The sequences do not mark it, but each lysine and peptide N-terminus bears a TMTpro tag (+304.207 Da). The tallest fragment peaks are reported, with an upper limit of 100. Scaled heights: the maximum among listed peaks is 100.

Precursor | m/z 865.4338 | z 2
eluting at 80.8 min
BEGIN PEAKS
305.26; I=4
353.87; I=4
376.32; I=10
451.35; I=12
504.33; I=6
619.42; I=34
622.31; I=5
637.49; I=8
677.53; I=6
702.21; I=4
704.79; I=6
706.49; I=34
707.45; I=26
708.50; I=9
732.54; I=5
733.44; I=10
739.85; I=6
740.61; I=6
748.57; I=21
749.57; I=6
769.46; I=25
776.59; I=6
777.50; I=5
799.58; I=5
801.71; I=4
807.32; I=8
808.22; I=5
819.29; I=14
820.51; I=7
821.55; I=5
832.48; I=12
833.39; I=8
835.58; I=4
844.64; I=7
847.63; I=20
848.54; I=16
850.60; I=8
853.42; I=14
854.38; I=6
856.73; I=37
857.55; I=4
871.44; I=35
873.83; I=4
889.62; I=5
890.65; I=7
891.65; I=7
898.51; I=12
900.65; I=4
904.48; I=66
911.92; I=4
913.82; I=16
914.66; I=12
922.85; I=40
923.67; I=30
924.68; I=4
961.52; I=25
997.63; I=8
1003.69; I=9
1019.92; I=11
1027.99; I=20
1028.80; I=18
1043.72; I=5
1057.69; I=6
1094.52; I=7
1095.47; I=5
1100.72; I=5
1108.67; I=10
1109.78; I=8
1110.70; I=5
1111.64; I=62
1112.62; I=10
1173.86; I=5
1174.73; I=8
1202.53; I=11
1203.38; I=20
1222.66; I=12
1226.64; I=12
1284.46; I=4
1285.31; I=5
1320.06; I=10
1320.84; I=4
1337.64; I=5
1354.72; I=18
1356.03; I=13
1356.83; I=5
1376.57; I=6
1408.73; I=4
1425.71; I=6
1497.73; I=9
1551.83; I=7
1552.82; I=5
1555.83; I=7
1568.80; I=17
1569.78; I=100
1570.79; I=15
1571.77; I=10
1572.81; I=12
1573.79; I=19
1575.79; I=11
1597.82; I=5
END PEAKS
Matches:
* AQDNVEFNWFR - 0.99
Mods: only the fixed ones
Calculated mass: 1728.8545 Da
Mass error: -0.8 ppm
Intensity explained: 28%
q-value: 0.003
From protein: Terribly reduced optic lobes, isoform BD (trol, A0ACD4DAU3)
Location: 3494-3504
Peak identities: 305.26: y2-NH3+; 376.32: b1+; 504.33: b2+; 619.42: b3+; 622.31: y4+; 733.44: b4+; 769.46: y5+; 832.48: b5+; 833.39: b5+ isotope; 856.73: precursor-H2O++; 898.51: y6+; 961.52: b6+; 997.63: y7+; 1094.52: y8-NH3+; 1095.47: y8-NH3+ isotope; 1108.67: b7+; 1109.78: b7+ isotope; 1111.64: y8+; 1112.62: y8+ isotope; 1222.66: b8+; 1226.64: y9+; 1337.64: y10-NH3+; 1354.72: y10+; 1408.73: b9+; 1555.83: b10+

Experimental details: The analysed material came from Drosophila melanogaster. Sample details: material: larval brain; extract: streptavidin pull-down of biotinylated proteins. For digestion, trypsin was used. The instrument was Orbitrap Fusion Lumos, and the fragmentation method was CID. The fragment scans are low resolution (about ±0.5 m/z).